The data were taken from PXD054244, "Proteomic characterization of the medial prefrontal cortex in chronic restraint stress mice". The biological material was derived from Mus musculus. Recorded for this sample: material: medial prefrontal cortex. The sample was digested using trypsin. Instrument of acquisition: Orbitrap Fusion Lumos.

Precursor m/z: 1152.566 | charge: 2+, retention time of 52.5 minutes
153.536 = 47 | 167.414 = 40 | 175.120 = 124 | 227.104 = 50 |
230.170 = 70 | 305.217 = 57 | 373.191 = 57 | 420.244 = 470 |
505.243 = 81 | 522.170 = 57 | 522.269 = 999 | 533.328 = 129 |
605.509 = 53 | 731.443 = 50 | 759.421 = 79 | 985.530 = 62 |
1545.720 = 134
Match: [+304.2071]-DLPEPEFPFQYDPSYR, probability 90%
Molecular formula: C102[13C]7H151N21[15N]2O32
Matched intensity: 88%
Protein match: G-protein coupled receptor-associated sorting protein 2 (Gprasp2, Q8BUY8)
Protein positions: 537-552
Precursor neutral mass: 2303.117 Da
Stretches of unproven order: P3-E4, P5-E6, F7-D12, P13-Y15
Labelled peaks:
175.12 y1
227.10 int PE
305.22 whole tag
373.19 int PFQ
420.24 b1
505.24 y4-NH3
522.27 y4
533.33 b2
759.42 b4
985.53 b6
1545.72 y12